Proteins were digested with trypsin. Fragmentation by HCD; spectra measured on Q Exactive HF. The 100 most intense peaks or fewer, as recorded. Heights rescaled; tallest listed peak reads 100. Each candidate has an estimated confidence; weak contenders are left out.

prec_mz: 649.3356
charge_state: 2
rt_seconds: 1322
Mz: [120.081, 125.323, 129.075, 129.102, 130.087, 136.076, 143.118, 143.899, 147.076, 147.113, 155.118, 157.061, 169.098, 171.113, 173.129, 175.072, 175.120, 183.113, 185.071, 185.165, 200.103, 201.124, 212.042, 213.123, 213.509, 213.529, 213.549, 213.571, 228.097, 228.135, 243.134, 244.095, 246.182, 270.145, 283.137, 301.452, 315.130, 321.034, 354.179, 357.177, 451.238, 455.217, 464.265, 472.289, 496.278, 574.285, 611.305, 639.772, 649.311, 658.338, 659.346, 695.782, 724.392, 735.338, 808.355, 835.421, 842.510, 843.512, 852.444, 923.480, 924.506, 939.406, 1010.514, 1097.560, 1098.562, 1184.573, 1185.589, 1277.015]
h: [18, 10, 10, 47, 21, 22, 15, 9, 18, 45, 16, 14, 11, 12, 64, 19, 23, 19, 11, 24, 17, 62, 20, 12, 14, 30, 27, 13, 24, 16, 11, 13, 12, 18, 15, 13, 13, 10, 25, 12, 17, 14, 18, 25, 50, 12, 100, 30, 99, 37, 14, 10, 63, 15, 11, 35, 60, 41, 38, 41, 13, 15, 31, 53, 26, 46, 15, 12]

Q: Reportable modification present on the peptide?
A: Yes. Mods: deamidation on N8.

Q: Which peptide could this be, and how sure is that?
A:
- LSSSAQIN[Deamidated]SYVK (prob. 99%)

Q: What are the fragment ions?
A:
m/z 129.102: y1-H2O
m/z 130.087: y1-NH3
m/z 136.076: Y immonium
m/z 147.076: int(SS-CO)
m/z 147.113: y1
m/z 157.061: int(SS-H2O)
m/z 173.129: a2
m/z 175.072: int(SS)
m/z 183.113: b2-H2O
m/z 200.103: int(AQ)
m/z 201.124: b2
m/z 246.182: y2
m/z 270.145: b3-H2O
m/z 354.179: y6-NH3++
m/z 357.177: b4-H2O
m/z 496.278: y4
m/z 574.285: b6
m/z 611.305: y5
m/z 724.392: y6
m/z 835.421: y7-NH3
m/z 852.444: y7
m/z 923.480: y8
m/z 1010.514: y9
m/z 1097.560: y10
m/z 1098.562: y10 isotope
m/z 1184.573: y11